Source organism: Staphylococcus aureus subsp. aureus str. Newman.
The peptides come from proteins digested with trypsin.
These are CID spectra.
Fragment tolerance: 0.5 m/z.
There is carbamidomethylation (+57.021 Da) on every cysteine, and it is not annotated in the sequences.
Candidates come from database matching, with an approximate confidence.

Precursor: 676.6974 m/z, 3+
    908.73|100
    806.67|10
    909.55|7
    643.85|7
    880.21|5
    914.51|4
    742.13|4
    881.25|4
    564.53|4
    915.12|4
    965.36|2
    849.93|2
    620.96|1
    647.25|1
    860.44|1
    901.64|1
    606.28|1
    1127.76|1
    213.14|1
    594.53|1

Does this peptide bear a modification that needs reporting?
Yes, report a heavy SILAC label on K17.

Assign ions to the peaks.
y5+	594.53
y9+	1127.76
y9++	564.53
y12++ +NQL	742.13
y13++ +E	806.67
y14++ +F	880.21
y15++ +G	908.73
y16++ +I	965.36
y16+++	643.85
b8+	901.64

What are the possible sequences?
  VIGFENQLPWHLPNDLK(+8.01) 0.99

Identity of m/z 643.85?
m/z 643.85 is y16+++: the last 16 residues (IGFENQLPWHLPNDLK), charge 3+.

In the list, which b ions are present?
b8.

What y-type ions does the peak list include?
y5, y9, y12, y13, y14, y15 and y16.